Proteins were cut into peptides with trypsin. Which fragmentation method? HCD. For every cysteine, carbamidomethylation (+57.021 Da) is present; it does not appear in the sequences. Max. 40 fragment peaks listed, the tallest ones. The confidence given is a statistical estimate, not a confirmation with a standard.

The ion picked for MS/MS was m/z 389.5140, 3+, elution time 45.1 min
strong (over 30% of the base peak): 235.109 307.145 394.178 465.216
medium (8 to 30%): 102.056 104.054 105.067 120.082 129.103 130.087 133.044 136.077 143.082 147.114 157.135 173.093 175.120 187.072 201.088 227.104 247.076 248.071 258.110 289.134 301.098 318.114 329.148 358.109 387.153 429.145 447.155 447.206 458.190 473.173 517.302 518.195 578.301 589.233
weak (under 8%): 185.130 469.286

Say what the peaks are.
102.06: E immonium
104.05: M immonium
129.10: y1-18
130.09: y1-17
133.04: C(cam) immonium
143.08: internal-AA
147.11: y1
157.14: internal-AI-28
173.09: a2
185.13: internal-AI
187.07: internal-DA
201.09: b2
247.08: internal-MD
248.07: internal-SC
258.11: internal-DAA
289.13: y2-18
307.15: y2
318.11: internal-MDA
394.18: y3
429.15: b4-18
447.16: b4
447.21: y4-18
465.22: y4
518.20: b5
578.30: y5
589.23: b6

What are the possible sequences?
  AEMDAAIASCK | 99%

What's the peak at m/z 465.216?
The signal at m/z 465.216 is annotated y4: the last 4 residues (ASCK), charge 1+.